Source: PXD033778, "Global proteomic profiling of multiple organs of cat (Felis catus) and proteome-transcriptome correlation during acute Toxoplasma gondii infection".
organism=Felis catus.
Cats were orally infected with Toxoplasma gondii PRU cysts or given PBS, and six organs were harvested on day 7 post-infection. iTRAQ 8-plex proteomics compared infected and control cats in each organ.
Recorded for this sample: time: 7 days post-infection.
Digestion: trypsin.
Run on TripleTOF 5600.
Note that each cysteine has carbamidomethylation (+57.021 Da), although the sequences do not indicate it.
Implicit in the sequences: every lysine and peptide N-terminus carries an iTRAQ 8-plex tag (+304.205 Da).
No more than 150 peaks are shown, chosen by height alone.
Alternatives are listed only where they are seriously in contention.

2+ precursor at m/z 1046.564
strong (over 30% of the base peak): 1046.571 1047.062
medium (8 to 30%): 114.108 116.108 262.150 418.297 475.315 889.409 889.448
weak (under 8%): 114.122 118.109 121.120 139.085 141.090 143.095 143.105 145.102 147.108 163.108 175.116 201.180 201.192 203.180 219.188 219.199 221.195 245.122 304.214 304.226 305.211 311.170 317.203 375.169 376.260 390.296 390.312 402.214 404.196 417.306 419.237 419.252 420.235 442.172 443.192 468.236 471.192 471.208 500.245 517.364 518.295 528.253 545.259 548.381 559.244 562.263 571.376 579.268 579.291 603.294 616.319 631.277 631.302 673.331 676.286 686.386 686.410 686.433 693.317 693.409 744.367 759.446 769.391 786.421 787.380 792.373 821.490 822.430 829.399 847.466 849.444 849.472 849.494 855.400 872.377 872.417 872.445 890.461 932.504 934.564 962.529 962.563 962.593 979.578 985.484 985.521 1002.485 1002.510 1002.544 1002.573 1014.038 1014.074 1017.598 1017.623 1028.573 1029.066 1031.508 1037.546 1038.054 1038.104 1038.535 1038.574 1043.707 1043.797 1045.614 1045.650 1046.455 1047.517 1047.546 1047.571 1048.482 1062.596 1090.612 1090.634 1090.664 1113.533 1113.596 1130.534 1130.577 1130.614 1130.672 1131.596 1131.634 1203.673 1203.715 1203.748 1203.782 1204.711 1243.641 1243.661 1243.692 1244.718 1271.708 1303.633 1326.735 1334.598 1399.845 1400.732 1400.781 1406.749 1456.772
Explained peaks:
| m/z | ion |
|---|---|
| 175.116 | y1 +R |
| 419.237 | y3 +PF |
| 579.268 | y4 +C |
| 693.317 | y5 +N |
| 792.373 | y6 +V |
| 889.448 | y7 +P |
| 1002.510 | y8 +I |
| 1130.577 | y9 +Q |
| 1243.661 | y10 +L |
| 1406.749 | y11 +Y |
| 418.297 | b1 +L |
| 475.315 | b2 +G |
| 686.410 | b4 +PN |
| 849.472 | b5 +Y |
| 962.563 | b6 +L |
| 1090.612 | b7 +Q |
| 1203.715 | b8 +I |
| 1399.845 | b10 +PV |
| 402.214 | y3-NH3 |
| 676.286 | y5-NH3 |
| 872.417 | y7-NH3 |
| 985.484 | y8-NH3 |
| 1113.533 | y9-NH3 |
| 829.399 | y14-NH3++ |
| 390.296 | a1 |
| 934.564 | a6 |
| 1037.546 | precursor-H2O++ |
| 1038.054 | precursor-NH3++ |
| 1046.571 | precursor++ |
| 311.170 | internal PVN |
| 375.169 | internal PNY |
| 518.295 | internal YLQI |
| 305.211 | tag ion |
| 114.108 | reporter ion |
| 114.122 | reporter ion |
| 116.108 | reporter ion |
| 118.109 | reporter ion |
| 121.120 | reporter ion |
| 1204.711 | b8 M+1 |
Peptide: LGPNYLQIPVNCPFR
Probability: 99%
Backbone bonds with an ion: 12 of 14 | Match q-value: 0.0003 | From protein: Catalase (CAT, A0ABI7Z787) | Residues whose order the peaks leave open: P3-N4, P13-F14